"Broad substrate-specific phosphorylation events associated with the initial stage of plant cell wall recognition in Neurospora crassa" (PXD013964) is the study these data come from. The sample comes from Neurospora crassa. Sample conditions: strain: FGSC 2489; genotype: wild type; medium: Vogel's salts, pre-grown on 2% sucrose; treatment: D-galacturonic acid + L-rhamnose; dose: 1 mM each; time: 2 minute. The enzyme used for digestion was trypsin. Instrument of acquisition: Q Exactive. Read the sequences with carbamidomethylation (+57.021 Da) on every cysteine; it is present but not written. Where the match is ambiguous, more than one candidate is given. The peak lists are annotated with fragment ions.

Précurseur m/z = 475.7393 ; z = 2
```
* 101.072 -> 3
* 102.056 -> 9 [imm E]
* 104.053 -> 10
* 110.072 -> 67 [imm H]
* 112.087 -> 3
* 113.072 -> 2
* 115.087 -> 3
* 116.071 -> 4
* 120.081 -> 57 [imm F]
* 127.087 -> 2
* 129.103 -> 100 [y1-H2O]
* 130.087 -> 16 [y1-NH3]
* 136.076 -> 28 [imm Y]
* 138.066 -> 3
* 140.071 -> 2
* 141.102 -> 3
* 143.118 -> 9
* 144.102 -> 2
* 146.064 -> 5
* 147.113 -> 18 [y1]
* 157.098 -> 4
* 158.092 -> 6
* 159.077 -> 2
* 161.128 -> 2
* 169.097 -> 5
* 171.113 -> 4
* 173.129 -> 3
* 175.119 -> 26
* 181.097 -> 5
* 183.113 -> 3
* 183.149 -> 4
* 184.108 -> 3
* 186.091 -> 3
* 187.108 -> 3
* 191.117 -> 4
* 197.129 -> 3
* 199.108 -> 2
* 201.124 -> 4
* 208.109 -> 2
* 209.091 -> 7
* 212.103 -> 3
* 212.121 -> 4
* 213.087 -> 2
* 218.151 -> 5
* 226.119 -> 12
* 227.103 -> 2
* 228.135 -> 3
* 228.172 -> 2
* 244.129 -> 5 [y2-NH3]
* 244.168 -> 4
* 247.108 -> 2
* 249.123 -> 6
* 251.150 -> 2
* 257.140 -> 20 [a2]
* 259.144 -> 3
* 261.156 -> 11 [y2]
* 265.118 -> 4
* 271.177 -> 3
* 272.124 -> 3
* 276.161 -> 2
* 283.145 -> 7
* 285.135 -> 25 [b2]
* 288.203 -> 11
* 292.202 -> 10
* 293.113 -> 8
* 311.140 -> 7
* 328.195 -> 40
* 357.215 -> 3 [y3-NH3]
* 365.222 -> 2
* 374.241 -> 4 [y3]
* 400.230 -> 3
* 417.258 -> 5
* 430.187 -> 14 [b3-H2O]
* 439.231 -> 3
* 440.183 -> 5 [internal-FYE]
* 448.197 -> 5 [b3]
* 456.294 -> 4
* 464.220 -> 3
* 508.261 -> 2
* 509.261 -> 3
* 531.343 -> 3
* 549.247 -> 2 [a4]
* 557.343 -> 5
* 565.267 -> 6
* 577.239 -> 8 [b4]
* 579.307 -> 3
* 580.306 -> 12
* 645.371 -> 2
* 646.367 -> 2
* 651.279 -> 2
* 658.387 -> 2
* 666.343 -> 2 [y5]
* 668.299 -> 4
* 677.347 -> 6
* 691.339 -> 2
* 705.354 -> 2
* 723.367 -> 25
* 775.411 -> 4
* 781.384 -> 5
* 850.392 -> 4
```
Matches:
- HFYELNK (prob. 0.99)
Mods: none; Theoretical neutral mass: 949.4658 Da; Precursor error: -1.8 ppm; Bonds covered: 5 of 6; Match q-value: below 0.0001; Species: Neurospora crassa; Measured neutral mass: 949.464 Da; Order not fixed by the main ion series: H1-F2